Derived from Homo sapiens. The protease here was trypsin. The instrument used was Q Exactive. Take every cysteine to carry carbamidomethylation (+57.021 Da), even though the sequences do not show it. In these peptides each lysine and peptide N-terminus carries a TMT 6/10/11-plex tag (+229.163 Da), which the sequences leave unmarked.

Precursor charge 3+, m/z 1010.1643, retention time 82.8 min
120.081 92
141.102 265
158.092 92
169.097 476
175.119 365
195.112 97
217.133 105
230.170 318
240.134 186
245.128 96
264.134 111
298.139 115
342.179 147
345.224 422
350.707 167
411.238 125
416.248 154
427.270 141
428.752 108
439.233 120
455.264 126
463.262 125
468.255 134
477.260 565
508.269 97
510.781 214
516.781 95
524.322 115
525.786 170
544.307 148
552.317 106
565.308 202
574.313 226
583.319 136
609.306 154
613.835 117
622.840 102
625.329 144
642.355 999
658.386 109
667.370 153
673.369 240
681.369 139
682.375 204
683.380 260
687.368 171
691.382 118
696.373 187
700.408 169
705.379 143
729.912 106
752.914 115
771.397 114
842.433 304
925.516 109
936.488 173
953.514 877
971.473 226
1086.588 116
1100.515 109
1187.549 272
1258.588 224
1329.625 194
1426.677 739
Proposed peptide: WQRPSS[Phospho]PPPFLPAASEEAEPAEGLR [90%] / WQRPS[Phospho]SPPPFLPAASEEAEPAEGLR [10%]
Molecular formula: C130[13C]4H204N34[15N]O43P
Theoretical neutral mass: 3027.4694 Da
Error: +0.5 ppm
Bond coverage: 14 of 24
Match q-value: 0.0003
Protein's organism: Homo sapiens
Order not shown by the fragments: P4-L11, P20-E22, G23-L24
Fragment assignments for the leading candidate:
120.081 immonium F
141.102 internal PA-CO
158.092 y1-NH3
169.097 internal PA
175.119 y1
195.112 internal PP
217.133 internal PF-CO
230.170 intact tag
240.134 internal PAA
245.128 internal PF
298.139 internal AEP
342.179 internal PPF
345.224 y3
350.707 b3²⁺
416.248 b1
439.233 internal PPPF
455.264 internal PPFL
477.260 b6-H3PO4²⁺
525.786 b7-H3PO4²⁺
544.307 b2
552.317 internal PPPFL
574.313 b8-H3PO4²⁺
622.840 b9-H3PO4²⁺
625.329 y6-NH3
642.355 y6
683.380 b3-NH3
696.373 b10-H3PO4²⁺
700.408 b3
752.914 b11-H3PO4²⁺
771.397 y7
842.433 y8
953.514 b6-H3PO4
971.473 y9
1100.515 y10
1187.549 y11
1258.588 y12
1329.625 y13
1426.677 y14